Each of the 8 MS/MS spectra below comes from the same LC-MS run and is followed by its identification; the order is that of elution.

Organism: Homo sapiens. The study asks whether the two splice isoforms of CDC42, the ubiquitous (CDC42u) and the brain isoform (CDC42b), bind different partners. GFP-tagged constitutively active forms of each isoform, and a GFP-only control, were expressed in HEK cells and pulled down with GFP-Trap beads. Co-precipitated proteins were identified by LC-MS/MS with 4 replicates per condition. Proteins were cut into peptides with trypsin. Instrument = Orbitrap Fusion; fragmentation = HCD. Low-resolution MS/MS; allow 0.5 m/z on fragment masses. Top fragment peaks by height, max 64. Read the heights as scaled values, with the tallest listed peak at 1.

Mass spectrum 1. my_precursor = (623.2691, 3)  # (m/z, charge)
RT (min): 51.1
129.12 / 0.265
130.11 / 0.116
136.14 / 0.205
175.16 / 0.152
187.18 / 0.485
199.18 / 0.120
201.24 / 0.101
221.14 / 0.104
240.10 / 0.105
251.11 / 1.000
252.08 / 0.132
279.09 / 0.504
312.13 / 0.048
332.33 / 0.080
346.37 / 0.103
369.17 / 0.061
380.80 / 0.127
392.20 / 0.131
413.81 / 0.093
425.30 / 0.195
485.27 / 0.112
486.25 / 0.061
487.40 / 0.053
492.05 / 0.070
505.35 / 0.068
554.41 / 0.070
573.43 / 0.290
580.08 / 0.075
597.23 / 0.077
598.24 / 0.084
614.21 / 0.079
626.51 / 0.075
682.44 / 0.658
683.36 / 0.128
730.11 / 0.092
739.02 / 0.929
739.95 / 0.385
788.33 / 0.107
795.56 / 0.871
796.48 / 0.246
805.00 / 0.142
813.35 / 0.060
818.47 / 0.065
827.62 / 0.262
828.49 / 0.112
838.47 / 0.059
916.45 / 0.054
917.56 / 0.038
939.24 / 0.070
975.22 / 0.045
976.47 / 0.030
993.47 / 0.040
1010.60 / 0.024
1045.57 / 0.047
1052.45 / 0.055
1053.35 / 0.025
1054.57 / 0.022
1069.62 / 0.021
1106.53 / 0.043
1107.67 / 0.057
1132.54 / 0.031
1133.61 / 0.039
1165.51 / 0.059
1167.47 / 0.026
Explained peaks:
  175.16 y1 +R
  425.30 y3 +SY
  597.23 y5 +GD
  573.43 y9 2+
  682.44 y11 2+ +CD
  739.02 y12 2+ +L
  795.56 y13 2+ +L
  279.09 b2 +DY
  392.20 b3 +L
  505.35 b4 +L
  730.11 y12-H2O 2+
  838.47 b14-H2O 2+
  251.11 a2
  136.14 Y immonium
Rank 1: DYLLCDYNRDGDSYR, 90%
Organism: Homo sapiens

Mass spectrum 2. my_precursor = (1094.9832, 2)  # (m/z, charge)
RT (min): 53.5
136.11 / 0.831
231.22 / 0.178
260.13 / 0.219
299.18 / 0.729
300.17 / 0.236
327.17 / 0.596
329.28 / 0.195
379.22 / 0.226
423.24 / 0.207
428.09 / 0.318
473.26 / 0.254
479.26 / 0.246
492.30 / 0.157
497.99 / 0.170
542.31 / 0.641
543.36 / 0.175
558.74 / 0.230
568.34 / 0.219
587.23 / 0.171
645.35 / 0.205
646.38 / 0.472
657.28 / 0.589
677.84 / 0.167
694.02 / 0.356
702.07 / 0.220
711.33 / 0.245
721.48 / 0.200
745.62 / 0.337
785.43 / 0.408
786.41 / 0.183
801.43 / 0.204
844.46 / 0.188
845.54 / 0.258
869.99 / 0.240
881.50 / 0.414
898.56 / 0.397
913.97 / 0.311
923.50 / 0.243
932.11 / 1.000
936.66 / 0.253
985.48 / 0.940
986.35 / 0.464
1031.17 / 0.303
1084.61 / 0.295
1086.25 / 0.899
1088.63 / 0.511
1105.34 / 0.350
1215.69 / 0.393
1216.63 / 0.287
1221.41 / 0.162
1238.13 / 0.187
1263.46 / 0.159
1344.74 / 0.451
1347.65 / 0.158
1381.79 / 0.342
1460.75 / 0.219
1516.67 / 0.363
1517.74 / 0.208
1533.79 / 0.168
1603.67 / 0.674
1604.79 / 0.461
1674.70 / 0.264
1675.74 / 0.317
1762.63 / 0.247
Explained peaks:
  379.22 y3 +CTR
  542.31 y4 +Y
  657.28 y5 +D
  785.43 y6 +K
  898.56 y7 +L
  985.48 y8 +S
  1084.61 y9 +V
  1215.69 y10 +M
  1344.74 y11 +E
  1516.67 y13 +GD
  1603.67 y14 +S
  1674.70 y15 +A
  881.50 y16 2+ +S
  932.11 y17 2+ +T
  327.17 b2 +YY
  428.09 b3 +T
  845.54 b8
  1105.34 b10 +EM
  721.48 y12-H2O 2+
  568.34 b5-H2O
  299.18 a2
  645.35 a6
  1263.46 a12
  1086.25 prec-H2O 2+
  543.36 y4 isotope
  786.41 y6 isotope
  986.35 y8 isotope
  1216.63 y10 isotope
  1517.74 y13 isotope
  1604.79 y14 isotope
  1675.74 y15 isotope
Rank 1: YYTSASGDEMVSLKDYCTR, 90%
Organism: Homo sapiens

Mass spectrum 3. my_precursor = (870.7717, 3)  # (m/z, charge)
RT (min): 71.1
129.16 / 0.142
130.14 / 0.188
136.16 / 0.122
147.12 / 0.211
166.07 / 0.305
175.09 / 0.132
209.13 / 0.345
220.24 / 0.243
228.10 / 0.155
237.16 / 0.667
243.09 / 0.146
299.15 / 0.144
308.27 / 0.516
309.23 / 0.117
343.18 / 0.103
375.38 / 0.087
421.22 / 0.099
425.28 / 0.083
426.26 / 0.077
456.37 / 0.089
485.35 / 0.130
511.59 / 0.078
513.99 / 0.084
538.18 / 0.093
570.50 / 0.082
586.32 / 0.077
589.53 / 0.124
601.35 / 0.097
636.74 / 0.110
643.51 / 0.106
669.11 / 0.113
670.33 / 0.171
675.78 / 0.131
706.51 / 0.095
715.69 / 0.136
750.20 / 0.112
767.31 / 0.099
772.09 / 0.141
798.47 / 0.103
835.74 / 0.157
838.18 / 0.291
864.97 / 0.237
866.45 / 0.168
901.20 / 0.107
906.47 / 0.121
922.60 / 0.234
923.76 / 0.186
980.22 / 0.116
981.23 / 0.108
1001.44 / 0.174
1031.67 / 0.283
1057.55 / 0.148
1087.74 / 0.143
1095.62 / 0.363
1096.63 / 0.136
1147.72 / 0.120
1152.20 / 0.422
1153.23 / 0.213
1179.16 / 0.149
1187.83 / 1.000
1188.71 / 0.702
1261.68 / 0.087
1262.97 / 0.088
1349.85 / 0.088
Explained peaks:
  147.12 y1 +K
  1261.68 y11
  922.60 y16 2+
  980.22 y17 2+ +D
  1095.62 y19 2+ +QC
  1152.20 y20 2+ +I
  1187.83 y21 2+ +A
  237.16 b2 +VH
  308.27 b3 +A
  421.22 b4 +I
  767.31 b7 +QCD
  866.45 b8 +V
  511.59 b9 2+ +R
  129.16 y1-H2O
  130.14 y1-NH3
  485.35 y4-NH3
  209.13 a2
  1031.67 y9 or y18 2+
Rank 1: VHAIQCDVRDPDMVQNTVSELIK, 90%
Organism: Homo sapiens

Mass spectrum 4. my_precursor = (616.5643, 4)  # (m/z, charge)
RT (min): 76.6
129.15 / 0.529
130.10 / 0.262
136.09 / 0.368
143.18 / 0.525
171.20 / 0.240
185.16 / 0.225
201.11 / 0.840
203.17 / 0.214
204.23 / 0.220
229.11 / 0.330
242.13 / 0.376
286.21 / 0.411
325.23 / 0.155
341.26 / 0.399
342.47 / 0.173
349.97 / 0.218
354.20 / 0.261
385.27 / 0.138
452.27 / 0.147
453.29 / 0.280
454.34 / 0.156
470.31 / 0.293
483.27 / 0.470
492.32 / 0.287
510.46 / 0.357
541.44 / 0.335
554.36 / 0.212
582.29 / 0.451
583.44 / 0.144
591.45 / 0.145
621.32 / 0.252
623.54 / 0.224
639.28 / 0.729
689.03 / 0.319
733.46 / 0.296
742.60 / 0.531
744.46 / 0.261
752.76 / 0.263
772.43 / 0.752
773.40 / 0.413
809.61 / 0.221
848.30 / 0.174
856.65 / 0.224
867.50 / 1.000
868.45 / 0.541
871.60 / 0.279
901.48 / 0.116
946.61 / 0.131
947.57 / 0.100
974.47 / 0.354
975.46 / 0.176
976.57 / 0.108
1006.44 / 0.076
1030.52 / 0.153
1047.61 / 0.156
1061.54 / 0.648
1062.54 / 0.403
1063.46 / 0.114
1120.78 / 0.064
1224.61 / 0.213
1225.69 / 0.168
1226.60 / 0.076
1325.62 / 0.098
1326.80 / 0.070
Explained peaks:
  204.23 y2 +GK
  341.26 y3 +H
  171.20 y3 2+
  772.43 y7
  871.60 y8 +V
  974.47 y9 +C
  1061.54 y10 +S
  1224.61 y11 +Y
  1325.62 y12 +T
  742.60 y14 2+ +GT
  856.65 y16 2+ +DL
  483.27 b5
  242.13 b5 2+
  582.29 b6 +V
  639.28 b7 +G
  867.50 b9 +ID
  129.15 y1-H2O
  452.27 y4-NH3
  733.46 y14-H2O 2+
  621.32 b7-H2O
  1120.78 b12-H2O
  554.36 a6
  136.09 Y immonium
  583.44 b6 isotope
  773.40 y7 isotope
  868.45 b9 isotope
  975.46 y9 isotope
  1062.54 y10 isotope
  1225.69 y11 isotope
  1326.80 y12 isotope
Rank 1: [+42.0106]-SKGPAVGIDLGTTYSCVGVFQHGK, 90%
Organism: Homo sapiens

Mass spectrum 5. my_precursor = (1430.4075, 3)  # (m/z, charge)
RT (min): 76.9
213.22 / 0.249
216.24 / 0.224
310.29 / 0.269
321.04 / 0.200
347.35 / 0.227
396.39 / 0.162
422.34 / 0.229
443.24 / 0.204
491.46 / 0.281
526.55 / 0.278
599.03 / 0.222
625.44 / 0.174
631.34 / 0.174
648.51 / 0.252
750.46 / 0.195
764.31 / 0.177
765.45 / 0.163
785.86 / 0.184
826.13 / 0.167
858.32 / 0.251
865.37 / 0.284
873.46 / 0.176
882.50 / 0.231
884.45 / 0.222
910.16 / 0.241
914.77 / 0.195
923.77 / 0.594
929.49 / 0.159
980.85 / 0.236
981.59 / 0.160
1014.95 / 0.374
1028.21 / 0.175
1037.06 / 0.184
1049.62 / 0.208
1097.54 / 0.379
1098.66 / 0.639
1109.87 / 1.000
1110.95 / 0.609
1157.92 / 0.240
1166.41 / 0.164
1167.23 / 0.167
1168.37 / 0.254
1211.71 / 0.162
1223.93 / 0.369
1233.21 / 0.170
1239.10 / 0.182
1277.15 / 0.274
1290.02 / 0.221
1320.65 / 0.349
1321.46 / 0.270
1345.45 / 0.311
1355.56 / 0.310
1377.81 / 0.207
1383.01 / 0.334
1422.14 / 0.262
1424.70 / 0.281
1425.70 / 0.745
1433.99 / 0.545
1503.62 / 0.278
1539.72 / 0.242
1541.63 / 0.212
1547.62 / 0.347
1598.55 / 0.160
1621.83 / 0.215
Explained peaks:
  347.35 y3 +LSK
  491.46 y5 +GS
  1377.81 y13
  1109.87 y21 2+
  1166.41 y22 2+ +I
  1320.65 y25 2+ +PVL
  882.50 b8
  1097.54 b10 +SQ
  648.51 b12 2+ +PT
  1355.56 b25 2+
  1503.62 b14-H2O
  1233.21 b23-H2O 2+
  1621.83 a15
  923.77 y26 3+ or b17 2+
Rank 1: KEPEVTVVSQPTEPQPVLIPSININSDSGENKEEIGSLSK, 90%
Modifications: none
Theoretical neutral mass: 4288.1962 Da
Backbone bonds with an ion: 10 of 39
Organism: Homo sapiens

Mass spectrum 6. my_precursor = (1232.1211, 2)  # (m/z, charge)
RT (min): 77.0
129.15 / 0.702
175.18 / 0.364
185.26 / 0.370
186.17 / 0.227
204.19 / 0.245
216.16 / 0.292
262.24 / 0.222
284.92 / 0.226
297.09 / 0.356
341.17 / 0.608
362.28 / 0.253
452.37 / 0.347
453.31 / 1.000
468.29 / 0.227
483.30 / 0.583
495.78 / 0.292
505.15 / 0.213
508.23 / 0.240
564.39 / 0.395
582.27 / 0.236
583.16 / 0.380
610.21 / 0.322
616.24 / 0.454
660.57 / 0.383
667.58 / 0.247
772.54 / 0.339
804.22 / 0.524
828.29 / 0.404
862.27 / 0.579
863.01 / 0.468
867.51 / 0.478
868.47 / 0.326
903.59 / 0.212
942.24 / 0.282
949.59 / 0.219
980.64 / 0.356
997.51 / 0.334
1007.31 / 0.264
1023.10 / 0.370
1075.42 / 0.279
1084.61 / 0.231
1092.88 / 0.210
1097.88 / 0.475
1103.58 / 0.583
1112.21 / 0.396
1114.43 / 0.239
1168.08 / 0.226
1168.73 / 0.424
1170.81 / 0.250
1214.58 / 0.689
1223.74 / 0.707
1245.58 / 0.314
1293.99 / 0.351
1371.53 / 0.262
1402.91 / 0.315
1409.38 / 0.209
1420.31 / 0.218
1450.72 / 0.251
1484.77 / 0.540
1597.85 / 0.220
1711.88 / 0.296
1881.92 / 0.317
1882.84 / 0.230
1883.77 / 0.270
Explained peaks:
  204.19 y2 +GK
  341.17 y3 +H
  616.24 y5 +FQ
  772.54 y7 +GV
  1711.88 y16
  1881.92 y18 +GI
  1075.42 y21 2+ +PAV
  1103.58 y22 2+ +G
  1168.08 y23 2+ +K
  483.30 b5
  582.27 b6 +V
  867.51 b9 +GID
  980.64 b10 +L
  1402.91 b14
  129.15 y1-H2O
  297.09 b3-H2O
  564.39 b6-H2O
  868.47 b9 isotope
  1882.84 y18 isotope
Rank 1: [+42.0106]-SKGPAVGIDLGTTYSCVGVFQHGK, 90%
Organism: Homo sapiens

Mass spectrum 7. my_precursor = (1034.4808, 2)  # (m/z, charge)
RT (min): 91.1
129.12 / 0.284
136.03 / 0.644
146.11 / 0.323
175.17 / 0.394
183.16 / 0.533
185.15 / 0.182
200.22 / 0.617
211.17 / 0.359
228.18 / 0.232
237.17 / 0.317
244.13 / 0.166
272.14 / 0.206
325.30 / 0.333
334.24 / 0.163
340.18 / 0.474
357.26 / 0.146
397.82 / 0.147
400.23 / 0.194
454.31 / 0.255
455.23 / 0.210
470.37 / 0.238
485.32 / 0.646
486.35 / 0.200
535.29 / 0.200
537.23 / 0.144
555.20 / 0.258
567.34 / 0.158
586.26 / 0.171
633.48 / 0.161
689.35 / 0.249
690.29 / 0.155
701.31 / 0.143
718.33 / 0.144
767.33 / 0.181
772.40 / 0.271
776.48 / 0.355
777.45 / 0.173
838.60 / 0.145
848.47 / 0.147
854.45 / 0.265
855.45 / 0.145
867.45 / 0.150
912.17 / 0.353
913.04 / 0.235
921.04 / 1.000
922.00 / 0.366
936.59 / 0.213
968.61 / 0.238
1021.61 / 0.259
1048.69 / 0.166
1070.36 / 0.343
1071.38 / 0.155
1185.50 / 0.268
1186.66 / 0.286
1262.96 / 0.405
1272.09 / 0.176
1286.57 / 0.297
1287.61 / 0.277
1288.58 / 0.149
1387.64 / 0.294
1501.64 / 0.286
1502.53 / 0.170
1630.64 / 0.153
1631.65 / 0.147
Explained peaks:
  175.17 y1 +R
  535.29 y5
  767.33 y7 +TM
  854.45 y8 +S
  1070.36 y10 +CL
  1185.50 y11 +D
  1286.57 y12 +T
  1387.64 y13 +T
  1501.64 y14 +N
  1630.64 y15 +E
  921.04 y17 2+ +PI
  228.18 b2 +NL
  325.30 b3 +P
  567.34 b5 +IE
  968.61 y18-H2O 2+
  211.17 b2-NH3
  200.22 a2
  1071.38 y10 isotope
  1287.61 y12 isotope
  1502.53 y14 isotope
  1631.65 y15 isotope
Rank 1: NLPIENTTDCLSTMASVCR, 90%
Organism: Homo sapiens

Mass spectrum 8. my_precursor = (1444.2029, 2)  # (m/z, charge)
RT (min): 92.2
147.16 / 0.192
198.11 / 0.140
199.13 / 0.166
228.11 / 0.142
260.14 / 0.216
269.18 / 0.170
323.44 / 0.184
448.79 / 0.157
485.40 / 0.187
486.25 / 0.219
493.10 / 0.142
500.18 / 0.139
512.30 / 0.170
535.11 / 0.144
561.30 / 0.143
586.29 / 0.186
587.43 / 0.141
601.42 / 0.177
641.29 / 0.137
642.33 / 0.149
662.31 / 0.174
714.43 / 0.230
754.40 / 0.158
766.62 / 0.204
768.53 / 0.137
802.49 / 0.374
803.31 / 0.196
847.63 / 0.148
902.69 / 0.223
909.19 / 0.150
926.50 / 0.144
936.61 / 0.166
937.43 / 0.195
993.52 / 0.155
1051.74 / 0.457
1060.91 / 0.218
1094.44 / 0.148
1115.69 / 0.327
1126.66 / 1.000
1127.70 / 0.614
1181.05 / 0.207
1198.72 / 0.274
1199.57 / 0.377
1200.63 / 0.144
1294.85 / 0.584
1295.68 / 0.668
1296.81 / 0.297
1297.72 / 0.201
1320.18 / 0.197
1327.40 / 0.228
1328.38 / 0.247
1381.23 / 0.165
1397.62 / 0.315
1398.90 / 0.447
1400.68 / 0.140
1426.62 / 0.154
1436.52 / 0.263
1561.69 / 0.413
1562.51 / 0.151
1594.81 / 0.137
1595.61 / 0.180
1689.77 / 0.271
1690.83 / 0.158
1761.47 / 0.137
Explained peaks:
  147.16 y1 +K
  260.14 y2 +L
  486.25 y4 +LL
  601.42 y5 +D
  802.49 y7 +SN
  1126.66 y10 +PQV
  1294.85 y12 +PA
  1397.62 y13 +C
  642.33 b7
  1199.57 b13
  1327.40 b15 +GA
  936.61 b10-H2O
  937.43 b10-NH3
  993.52 b11-H2O
  199.13 a2
  500.18 a5
  926.50 a10
  803.31 y7 isotope
  1127.70 y10 isotope
  1200.63 b13 isotope
Rank 1: LLEGDGGPNTGGMGAYCPAPQVSNDLLLK, 90%
Organism: Homo sapiens